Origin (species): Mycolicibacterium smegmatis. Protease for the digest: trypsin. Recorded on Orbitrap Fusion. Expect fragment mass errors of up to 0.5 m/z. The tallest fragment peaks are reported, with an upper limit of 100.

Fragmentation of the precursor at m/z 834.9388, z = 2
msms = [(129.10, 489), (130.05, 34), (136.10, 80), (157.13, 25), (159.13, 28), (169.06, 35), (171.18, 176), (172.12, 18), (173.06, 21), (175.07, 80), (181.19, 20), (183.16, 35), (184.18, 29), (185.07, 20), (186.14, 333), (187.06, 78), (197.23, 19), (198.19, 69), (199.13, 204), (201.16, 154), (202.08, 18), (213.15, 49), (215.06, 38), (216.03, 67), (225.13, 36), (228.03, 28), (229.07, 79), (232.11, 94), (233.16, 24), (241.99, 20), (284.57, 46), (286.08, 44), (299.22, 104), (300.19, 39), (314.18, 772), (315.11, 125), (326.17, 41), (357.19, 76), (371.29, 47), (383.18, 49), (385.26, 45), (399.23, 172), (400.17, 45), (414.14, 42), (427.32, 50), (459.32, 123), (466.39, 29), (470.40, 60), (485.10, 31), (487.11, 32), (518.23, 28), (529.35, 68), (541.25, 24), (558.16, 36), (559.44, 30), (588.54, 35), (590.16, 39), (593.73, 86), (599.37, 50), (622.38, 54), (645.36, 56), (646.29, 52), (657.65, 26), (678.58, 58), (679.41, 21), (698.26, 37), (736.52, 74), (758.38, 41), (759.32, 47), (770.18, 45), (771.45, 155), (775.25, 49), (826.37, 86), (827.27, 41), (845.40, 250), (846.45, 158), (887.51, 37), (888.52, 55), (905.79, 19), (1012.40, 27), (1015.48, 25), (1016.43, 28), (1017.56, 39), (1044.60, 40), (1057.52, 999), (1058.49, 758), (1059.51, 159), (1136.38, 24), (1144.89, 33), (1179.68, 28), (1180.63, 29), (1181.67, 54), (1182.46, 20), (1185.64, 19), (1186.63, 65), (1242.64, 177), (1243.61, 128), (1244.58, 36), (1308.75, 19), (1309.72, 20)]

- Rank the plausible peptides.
  VVDIGKPDAWEVQGR
ID confidence: 0.99

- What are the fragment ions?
  175.07 y1 +R, 232.11 y2 +G, 459.32 y4 +VQ, 845.40 y7 +AWE, 1057.52 y9 +PD, 1185.64 y10 +K, 593.73 y10^2, 1242.64 y11 +G, 199.13 b2 +VV, 314.18 b3 +D, 427.32 b4 +I, 1309.72 b12, 157.13 y1-18, 215.06 y2-17, 181.19 b2-18, 171.18 a2, 286.08 a3, 399.23 a4, 159.13 immonium W, 846.45 y7 13C, 1058.49 y9 13C, 1243.61 y11 13C

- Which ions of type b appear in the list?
  b2, b3, b4 and b12.